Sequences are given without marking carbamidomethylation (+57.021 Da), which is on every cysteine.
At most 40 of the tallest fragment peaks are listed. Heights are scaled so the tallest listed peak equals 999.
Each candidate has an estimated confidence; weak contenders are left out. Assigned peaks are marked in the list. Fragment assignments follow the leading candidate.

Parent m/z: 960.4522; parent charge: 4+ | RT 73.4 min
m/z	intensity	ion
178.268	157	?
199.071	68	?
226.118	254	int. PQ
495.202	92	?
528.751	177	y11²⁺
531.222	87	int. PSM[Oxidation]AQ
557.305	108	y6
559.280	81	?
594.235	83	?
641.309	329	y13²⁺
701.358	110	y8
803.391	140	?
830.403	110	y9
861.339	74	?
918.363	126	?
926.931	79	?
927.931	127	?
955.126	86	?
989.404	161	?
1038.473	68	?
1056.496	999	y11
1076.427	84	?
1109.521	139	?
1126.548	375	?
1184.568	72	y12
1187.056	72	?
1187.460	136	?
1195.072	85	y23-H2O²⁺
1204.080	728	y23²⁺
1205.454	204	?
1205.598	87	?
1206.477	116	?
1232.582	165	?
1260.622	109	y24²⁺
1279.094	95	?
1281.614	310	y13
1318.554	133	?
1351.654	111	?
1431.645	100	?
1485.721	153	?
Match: [Acetyl]-SPSM[Oxidation]AQDSGASELLPNGDLEKRSEPQPEEGSPAGGQK (doubtful, 35%)
Precursor neutral mass: 3837.780 Da

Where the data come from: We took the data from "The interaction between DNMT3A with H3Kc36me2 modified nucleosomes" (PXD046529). Taxonomy: Homo sapiens. Proteolysis was carried out with trypsin. Spectra from Orbitrap Fusion Lumos.